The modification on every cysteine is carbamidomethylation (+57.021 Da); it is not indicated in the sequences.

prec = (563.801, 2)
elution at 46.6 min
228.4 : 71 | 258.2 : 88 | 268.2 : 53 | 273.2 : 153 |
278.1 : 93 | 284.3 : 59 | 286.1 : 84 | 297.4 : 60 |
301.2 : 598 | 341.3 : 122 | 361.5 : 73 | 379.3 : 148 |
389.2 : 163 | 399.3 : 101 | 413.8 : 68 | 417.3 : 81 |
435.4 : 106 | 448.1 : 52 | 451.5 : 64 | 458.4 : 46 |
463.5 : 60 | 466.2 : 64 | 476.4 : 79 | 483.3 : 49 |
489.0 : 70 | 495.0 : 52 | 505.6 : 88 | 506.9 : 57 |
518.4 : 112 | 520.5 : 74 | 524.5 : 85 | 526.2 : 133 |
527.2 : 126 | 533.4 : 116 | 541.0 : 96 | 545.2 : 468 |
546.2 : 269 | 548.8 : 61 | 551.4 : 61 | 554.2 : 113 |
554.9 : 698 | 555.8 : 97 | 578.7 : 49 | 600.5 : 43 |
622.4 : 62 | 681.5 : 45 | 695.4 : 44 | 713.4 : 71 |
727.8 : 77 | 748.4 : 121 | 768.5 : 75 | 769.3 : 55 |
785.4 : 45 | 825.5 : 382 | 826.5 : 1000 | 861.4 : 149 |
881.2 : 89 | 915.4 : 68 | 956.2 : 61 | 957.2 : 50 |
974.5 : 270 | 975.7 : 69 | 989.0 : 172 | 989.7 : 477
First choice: HYGFNEILK(+6.02), 99%
Calculated monoisotopic mass: 1125.5914 Da; Explained intensity: 43%; Bond coverage: 6 of 8; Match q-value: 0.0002; Source protein: TBC1 domain family member 15 (Tbc1d15, Q9CXF4); Location: 564-572; Measured neutral mass: 1125.587 Da; Residues the ladder does not order: G3-F4, N5-E6
Annotation:
m/z 273.2: a2
m/z 301.2: b2
m/z 379.3: y3
m/z 413.8: y7^2+
m/z 554.9: parent-H2O^2+
m/z 622.4: y5
m/z 748.4: b6
m/z 826.5: y7
m/z 861.4: b7
m/z 974.5: b8
m/z 989.7: y8

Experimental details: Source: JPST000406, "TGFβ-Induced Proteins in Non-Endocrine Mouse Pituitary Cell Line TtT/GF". The biological source of the sample is Mus musculus. Digestion of the proteins employed trypsin. The mass spectrometer used for acquisition was LTQ Orbitrap. Fragment masses are of low resolution, good to about 0.5 m/z.